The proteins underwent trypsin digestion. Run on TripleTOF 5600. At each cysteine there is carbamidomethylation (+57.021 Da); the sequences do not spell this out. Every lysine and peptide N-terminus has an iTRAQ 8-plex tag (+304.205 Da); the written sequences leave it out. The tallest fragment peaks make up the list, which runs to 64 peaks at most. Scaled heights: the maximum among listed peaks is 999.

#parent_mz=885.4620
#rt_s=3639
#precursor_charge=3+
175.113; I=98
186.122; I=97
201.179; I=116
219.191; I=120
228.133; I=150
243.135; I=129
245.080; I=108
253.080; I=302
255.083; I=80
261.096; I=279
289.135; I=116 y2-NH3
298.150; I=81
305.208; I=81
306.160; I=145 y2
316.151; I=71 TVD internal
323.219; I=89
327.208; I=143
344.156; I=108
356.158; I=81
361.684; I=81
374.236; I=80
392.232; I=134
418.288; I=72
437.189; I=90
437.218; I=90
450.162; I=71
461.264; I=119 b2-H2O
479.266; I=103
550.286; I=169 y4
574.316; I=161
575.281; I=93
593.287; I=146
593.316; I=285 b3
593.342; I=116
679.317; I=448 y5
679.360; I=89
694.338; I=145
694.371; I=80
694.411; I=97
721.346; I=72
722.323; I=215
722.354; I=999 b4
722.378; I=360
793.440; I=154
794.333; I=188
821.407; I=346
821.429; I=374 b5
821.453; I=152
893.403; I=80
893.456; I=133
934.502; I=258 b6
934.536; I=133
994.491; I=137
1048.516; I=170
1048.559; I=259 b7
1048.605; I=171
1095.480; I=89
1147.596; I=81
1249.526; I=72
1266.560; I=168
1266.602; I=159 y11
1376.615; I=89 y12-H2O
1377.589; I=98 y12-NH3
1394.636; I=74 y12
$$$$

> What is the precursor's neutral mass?
2653.364 Da, the result of (m/z minus 1.00728) times 3.

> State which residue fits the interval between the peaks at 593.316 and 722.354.
The two peaks differ by 129.038; this matches glutamate (E), residue mass 129.043.

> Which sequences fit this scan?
{"SSNEVLNVIQGNTTVDELMMR": "99%"}

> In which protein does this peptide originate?
FAS-associated factor 1 (Faf1, Q924K2), residues 458 to 478.

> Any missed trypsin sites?
No, none.